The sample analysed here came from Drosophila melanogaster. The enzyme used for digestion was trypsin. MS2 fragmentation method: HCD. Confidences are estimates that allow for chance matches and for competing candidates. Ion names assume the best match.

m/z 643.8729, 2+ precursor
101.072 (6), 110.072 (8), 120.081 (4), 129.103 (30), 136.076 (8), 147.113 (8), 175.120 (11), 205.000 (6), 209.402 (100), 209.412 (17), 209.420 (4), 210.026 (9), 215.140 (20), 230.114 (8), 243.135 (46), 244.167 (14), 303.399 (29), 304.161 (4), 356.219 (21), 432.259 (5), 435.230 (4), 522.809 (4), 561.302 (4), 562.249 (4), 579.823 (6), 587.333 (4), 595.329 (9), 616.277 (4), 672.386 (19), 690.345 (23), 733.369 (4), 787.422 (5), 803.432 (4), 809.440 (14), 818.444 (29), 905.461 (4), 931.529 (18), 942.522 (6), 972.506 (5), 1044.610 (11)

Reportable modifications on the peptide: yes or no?
Negative.

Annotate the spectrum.
  147.113 y1 +K
  432.259 y3 +ER
  561.302 y4 +E
  690.345 y5 +E
  818.444 y6 +K
  931.529 y7 +I
  1044.610 y8 +I
  522.809 y8²⁺
  587.333 y9²⁺ +E
  243.135 b2 +IE
  356.219 b3 +I
  129.103 y1-H2O
  215.140 a2

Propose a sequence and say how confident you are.
* IEIIKEEERK [0.99]

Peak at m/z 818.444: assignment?
At m/z 818.444 the ion is y6, which denotes the last 6 residues (KEEERK), charge 1+.